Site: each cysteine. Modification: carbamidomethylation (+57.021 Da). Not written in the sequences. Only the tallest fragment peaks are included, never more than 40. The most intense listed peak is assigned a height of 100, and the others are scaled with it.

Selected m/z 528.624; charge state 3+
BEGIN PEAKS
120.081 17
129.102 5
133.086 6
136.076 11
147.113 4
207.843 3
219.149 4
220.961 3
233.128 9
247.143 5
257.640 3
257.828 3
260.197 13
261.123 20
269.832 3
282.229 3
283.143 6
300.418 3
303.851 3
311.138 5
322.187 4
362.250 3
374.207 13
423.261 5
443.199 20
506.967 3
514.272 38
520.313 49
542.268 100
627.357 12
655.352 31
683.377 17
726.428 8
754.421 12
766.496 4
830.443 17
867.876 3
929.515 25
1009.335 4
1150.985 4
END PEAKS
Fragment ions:
147.113 → y1 +K
260.197 → y2 +L
423.261 → y3 +Y
520.313 → y4 +P
683.377 → y5 +Y
830.443 → y6 +F
929.515 → y7 +V
443.199 → b4
542.268 → b5 +V
655.352 → b6 +I
754.421 → b7 +V
129.102 → y1-H2O
514.272 → a5
627.357 → a6
726.428 → a7
219.149 → internal VF-CO
233.128 → internal YP-CO
247.143 → internal VF
261.123 → internal YP
283.143 → internal FY-CO
311.138 → internal FY
374.207 → internal PYL
120.081 → immonium F
136.076 → immonium Y
Best candidate: DRGNVIVFYPYLK, probability 99%
Chemical formula: C76H114N18O19; Theoretical neutral mass: 1582.8508 Da; Explained intensity: 89%; Bonds covered: 9 of 12; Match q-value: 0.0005; Stretches of unproven order: D1-N4

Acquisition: Cleavage enzyme: trypsin. Measured on Orbitrap Fusion.